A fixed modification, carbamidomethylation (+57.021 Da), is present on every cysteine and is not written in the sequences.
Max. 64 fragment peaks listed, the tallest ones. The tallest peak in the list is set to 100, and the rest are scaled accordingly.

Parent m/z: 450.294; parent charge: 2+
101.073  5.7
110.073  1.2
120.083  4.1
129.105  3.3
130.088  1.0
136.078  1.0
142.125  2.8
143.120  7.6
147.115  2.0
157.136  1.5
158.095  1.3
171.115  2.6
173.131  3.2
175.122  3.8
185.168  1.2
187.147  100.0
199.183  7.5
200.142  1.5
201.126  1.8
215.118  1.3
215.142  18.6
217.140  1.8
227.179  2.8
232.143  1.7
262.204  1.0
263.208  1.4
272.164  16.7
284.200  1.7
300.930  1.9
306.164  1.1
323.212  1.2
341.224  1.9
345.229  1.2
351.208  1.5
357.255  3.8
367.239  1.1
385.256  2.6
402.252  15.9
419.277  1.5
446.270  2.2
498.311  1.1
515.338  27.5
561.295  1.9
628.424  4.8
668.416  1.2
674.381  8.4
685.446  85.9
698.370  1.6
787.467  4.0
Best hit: TIGIIGLGR
Est. probability: 99%
Lower-ranked matches: none
PTMs: none; Elemental formula: C40H74N12O11; Theoretical neutral mass: 898.5600 Da; Matched intensity: 82%; Cleavages seen: 7 of 8; Measured neutral mass: 898.573 Da; Order not shown by the fragments: T1-I2
Marked peaks: 143.120 is internal IG-CO | 158.095 is y1-NH3 | 171.115 is internal IG | 175.122 is y1 | 187.147 is a2 | 199.183 is internal II-CO | 215.118 is y2-NH3 | 215.142 is b2 | 227.179 is internal II | 232.143 is y2 | 272.164 is b3 | 284.200 is internal IGI | 341.224 is internal GIIG | 345.229 is y3 | 367.239 is b4-H2O | 402.252 is y4 | 498.311 is y5-NH3 | 515.338 is y5 | 628.424 is y6 | 668.416 is y7-NH3 | 685.446 is y7

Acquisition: Sample details: material: bacterial cells; medium: meat simulation medium; time: exponential growth phase. Digested with trypsin. Fragment spectra were generated by HCD and measured on Q Exactive HF-X.